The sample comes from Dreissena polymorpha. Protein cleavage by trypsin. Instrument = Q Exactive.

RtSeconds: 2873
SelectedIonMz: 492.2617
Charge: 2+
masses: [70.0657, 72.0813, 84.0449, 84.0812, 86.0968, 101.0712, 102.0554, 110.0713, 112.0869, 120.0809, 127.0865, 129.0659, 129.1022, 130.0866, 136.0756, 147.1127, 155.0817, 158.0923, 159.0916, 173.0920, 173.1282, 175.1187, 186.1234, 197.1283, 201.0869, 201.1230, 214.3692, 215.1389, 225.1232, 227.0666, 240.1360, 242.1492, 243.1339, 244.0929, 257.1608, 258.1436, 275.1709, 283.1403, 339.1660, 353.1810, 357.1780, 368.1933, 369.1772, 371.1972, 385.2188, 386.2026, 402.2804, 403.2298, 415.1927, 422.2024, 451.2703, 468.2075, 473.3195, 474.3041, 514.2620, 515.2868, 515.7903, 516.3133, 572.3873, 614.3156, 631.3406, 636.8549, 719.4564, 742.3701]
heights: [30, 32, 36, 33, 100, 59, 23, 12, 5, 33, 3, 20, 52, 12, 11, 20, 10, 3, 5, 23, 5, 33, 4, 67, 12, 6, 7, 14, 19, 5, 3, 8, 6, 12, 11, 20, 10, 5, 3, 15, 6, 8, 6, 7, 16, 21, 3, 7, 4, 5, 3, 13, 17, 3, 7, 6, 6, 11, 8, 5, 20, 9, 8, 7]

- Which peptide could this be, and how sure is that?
  [Gln->pyro-Glu]-QIQDLQQK
Est. probability: 0.99

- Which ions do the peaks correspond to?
  a1	84.04
imm. K-NH3	84.08
imm. L/I	86.10
imm. Q	101.07
y1-H2O	129.10
y1-NH3	130.09
y1	147.11
a2	197.13
b2	225.12
y2-H2O	257.16
y2-NH3	258.14
y2	275.17
b3	353.18
IQD internal	357.18
y6-H2O++	371.20
y3-H2O	385.22
y3-NH3	386.20
y3	403.23
b4	468.21
y4	516.31
y5-NH3	614.32
y5	631.34
y6-NH3	742.37

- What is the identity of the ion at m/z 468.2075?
  It is b4 at m/z 468.2075: the first 4 residues (QIQD), charge 1+.

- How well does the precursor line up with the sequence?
  Error +0.5 ppm vs. calculated m/z 492.2615.